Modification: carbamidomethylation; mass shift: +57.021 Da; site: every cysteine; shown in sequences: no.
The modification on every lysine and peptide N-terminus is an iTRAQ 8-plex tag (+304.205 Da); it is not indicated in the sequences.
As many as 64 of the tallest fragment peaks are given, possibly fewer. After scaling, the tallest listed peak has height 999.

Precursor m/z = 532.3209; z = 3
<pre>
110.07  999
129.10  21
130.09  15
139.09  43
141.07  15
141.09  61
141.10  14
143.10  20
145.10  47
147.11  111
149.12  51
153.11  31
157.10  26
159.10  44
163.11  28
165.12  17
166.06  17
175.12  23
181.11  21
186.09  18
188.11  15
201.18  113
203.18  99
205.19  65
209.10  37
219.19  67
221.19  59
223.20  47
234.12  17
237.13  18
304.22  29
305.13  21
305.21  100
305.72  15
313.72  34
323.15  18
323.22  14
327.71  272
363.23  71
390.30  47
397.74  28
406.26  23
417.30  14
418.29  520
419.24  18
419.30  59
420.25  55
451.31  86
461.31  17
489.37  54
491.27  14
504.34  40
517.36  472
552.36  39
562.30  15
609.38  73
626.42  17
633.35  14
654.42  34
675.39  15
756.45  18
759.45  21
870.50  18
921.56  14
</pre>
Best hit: LVHANFGTK, probability 0.99
Theoretical neutral mass: 1593.9452 Da | Mass error: -2.7 ppm | Intensity explained: 67% | Stretches of unproven order: none
Fragment assignments:
imm H	110.07
int(HA-CO)	181.11
int(AN)	186.09
int(HA)	209.10
int(VH)	237.13
tag ion	305.21
int(HAN)	323.15
b3(2+)	327.71
b4(2+)	363.23
a1	390.30
b1	418.29
b5(2+)	420.25
y1	451.31
a2	489.37
b2	517.36
y2	552.36
y3	609.38
a3	626.42
b3	654.42
y4	756.45
y5	870.50

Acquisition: Sample species: Capra hircus. Recorded for this sample: strain: Anhui white goat; material: ovary; itraq mix: prepubertal and pubertal ovaries. Proteins were proteolysed with trypsin. These spectra were measured on Q Exactive HF.